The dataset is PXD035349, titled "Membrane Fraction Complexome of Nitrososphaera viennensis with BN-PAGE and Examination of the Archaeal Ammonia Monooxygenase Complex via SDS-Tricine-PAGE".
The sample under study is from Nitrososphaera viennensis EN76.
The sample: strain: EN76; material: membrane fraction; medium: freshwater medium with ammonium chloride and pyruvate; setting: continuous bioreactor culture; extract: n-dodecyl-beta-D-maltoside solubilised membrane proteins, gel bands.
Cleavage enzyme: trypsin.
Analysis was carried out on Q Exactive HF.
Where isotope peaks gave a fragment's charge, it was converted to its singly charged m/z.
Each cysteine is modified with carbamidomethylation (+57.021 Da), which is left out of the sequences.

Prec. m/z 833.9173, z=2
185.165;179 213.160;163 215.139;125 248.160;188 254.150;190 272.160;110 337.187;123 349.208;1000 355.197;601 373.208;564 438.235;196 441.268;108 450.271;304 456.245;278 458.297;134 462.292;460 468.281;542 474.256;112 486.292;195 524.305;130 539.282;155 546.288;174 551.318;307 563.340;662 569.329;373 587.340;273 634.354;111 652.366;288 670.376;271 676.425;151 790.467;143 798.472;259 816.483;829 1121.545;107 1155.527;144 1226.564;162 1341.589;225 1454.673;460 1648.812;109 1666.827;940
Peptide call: VILDASSEGGVAPGTSGK with a sodium ion in place of a proton (+21.982 Da) (unlocalised) (weak, 40%) / none of these (weak, 60%)
Peak labels:
1666.827	p
1454.673	y16
1341.589	y15
185.165	a2
546.288	y6
213.160	b2
1226.564	y14
1155.527	y13
441.268	b4
1121.545	b12